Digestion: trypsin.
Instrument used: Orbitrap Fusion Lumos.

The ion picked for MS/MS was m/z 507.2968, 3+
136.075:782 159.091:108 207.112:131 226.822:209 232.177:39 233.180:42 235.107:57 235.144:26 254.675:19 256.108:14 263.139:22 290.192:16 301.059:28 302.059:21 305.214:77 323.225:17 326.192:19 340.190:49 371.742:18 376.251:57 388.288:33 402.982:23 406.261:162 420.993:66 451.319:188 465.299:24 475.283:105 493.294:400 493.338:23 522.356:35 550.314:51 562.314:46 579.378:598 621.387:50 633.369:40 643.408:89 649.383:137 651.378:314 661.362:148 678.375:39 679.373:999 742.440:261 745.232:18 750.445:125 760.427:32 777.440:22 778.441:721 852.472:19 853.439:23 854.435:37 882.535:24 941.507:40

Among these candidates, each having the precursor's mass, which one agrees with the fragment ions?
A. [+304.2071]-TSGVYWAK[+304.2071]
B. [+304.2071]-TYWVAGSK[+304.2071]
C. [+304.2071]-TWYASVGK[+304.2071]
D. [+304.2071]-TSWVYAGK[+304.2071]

[+304.2071]-TSWVYAGK[+304.2071], choice D. Matched fragment ions of the b and y series: 6 for A, 2 for B, 3 for C and 10 for D.

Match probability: 99%
Ion assignments:
136.075	Y immonium
159.091	W immonium
207.112	YA-CO internal
235.107	YA internal
235.144	VY-CO internal
254.675	y2^2+
263.139	VY internal
290.192	y3^2+
305.214	tag ion
406.261	b1
451.319	y1
465.299	a2
475.283	b2-H2O
493.294	b2
579.378	y3
651.378	a3
661.362	b3-H2O
679.373	b3
742.440	y4
750.445	a4
760.427	b4-H2O
778.441	b4
941.507	b5